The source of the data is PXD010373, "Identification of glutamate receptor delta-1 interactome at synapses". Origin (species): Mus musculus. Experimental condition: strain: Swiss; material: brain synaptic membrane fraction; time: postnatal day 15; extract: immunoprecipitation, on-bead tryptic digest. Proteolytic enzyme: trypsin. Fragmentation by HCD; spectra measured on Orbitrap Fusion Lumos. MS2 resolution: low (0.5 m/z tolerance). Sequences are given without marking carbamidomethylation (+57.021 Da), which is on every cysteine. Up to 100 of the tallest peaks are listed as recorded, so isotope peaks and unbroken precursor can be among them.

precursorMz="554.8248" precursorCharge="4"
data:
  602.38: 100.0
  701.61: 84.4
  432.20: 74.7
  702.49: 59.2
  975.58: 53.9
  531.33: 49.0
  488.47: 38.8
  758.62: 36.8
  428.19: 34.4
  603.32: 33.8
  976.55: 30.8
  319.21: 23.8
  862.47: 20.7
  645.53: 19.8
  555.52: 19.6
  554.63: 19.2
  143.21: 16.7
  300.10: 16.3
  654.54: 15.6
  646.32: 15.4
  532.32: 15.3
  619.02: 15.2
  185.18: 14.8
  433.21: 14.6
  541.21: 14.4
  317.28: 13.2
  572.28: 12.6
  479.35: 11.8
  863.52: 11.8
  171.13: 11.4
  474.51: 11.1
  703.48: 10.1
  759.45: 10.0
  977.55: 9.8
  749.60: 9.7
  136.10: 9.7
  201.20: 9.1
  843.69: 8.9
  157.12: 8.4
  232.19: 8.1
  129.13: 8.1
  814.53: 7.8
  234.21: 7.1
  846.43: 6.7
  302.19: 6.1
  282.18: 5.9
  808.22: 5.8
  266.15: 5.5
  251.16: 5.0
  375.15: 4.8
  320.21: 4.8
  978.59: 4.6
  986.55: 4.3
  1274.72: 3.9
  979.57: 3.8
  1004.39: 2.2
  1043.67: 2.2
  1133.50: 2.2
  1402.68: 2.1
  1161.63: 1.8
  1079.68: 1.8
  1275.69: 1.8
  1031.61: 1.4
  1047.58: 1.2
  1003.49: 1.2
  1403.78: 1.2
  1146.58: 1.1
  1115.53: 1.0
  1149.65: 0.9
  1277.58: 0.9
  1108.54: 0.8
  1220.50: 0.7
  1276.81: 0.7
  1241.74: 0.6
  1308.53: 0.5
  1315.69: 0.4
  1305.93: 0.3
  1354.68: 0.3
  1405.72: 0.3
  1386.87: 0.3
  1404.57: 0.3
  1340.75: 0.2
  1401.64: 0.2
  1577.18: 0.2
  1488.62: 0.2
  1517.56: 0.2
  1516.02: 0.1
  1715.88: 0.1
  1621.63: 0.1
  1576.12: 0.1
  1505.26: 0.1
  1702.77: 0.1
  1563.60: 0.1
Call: KIHQIELIPSDQLVAVISGR (confidence 99%)
Modified residues: none | Formula: C99H170N28O29 | Precursor error: +0.6 ppm | Explained intensity: 61% | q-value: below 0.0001 | Protein match: Serine/threonine-protein kinase MRCK alpha (Cdc42bpa, Q3UU96) | Position in protein: 1254-1273 | Organism: Mus musculus | Residues the ladder does not order: K1-E6, P9-D11, G19-R20
Fragment assignments:
- 157.12: y1-H2O
- 232.19: y2
- 266.15: y5²⁺
- 319.21: y3
- 375.15: b6²⁺
- 432.20: y4
- 433.21: y4 isotope
- 479.35: a4 or b8-H2O²⁺
- 488.47: b8²⁺
- 531.33: y5
- 532.32: y5 isotope
- 602.38: y6
- 603.32: y6 isotope
- 701.61: y7 or b12²⁺
- 749.60: b13-H2O²⁺ or b6
- 758.62: b13²⁺
- 808.22: b14²⁺
- 814.53: y8
- 843.69: b15²⁺
- 846.43: y16-H2O²⁺
- 862.47: b7
- 863.52: b7 isotope
- 975.58: b8
- 976.55: b8 isotope
- 1241.74: y12
- 1274.72: b11
- 1275.69: b11 isotope
- 1402.68: b12
- 1403.78: b12 isotope